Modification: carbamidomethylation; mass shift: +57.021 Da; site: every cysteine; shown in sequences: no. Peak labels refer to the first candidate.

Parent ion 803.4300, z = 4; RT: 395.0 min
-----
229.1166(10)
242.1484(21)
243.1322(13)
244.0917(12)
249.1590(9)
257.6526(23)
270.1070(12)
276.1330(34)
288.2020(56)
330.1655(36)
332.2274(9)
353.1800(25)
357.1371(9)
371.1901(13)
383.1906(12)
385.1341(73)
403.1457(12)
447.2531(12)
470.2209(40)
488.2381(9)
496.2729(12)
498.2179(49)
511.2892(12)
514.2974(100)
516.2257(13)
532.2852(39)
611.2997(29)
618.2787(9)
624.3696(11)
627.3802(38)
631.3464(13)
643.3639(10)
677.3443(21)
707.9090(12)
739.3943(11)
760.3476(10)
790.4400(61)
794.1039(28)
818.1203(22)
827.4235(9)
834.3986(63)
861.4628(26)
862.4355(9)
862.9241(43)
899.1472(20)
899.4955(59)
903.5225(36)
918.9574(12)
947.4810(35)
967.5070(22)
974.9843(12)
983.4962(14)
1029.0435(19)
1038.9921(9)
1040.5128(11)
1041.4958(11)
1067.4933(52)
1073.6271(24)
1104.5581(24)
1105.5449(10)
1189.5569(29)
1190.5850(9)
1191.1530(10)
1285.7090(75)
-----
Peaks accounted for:
288.20: y2 +IR
514.30: y4 +PE
257.65: y4 2+
627.38: y5 +L
790.44: y6 +Y
903.52: y7 +L
1073.63: y9 +GL
1285.71: y11 +PD
643.36: y11 2+
794.10: y21 3+
861.46: y23 3+ +MA
899.15: y24 3+ +L
403.15: b4
516.23: b5 +I
760.35: b7 +LM
270.11: b3-H2O
385.13: b4-H2O
498.22: b5-H2O
611.30: b6-H2O
229.12: internal-DI
243.13: internal-EI
383.19: internal-PDGL
496.27: internal-PDGLL
Plausible peptides:
1) ESADILMAPVKAEDVEVKPDGLLYLPEIR	0.90
Modified residues: none | Chemical formula: C144H236N34O46S | Monoisotopic mass: 3209.6894 Da | Intensity explained: 47% | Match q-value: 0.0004

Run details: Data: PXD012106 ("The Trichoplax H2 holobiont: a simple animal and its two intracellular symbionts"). The sample under study is from Trichoplax sp. H2. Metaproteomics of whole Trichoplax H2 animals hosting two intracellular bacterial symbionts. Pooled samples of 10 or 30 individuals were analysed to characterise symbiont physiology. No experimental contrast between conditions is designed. Sample conditions: material: whole animals. Enzyme used for proteolysis: trypsin. Instrument: Q Exactive; fragmentation: HCD.